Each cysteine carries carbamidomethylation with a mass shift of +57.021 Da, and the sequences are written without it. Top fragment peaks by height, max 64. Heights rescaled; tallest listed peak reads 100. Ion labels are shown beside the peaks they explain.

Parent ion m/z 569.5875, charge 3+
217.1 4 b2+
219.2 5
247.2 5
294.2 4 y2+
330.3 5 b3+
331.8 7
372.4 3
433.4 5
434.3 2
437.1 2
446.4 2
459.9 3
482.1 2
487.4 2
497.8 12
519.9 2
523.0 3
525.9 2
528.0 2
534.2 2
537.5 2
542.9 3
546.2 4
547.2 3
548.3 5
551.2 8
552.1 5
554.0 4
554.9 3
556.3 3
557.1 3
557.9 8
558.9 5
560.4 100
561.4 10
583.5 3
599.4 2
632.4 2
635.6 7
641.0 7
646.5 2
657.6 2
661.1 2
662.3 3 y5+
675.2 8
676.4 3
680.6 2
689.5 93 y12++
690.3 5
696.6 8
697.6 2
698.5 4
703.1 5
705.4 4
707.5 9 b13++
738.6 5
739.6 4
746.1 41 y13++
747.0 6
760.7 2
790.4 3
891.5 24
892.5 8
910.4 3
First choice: TDLPDDGTDDPRDFK
Reliability: 99%
PTMs: none
Calculated mass: 1705.7431 Da
Precursor mass error: -1.4 ppm
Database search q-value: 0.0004

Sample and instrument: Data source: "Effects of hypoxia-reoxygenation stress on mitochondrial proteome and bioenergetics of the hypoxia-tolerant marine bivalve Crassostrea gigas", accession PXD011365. Derived from Magallana gigas. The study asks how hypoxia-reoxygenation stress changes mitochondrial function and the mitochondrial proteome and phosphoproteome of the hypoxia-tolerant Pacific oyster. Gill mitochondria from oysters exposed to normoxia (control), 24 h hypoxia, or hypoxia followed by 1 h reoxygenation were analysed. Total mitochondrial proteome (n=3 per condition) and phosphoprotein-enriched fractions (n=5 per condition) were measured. Recorded for this sample: material: gill mitochondria; extract: phosphoprotein-enriched mitochondrial proteins. Proteins were subjected to digestion with trypsin. MS2 resolution: low (0.5 m/z tolerance).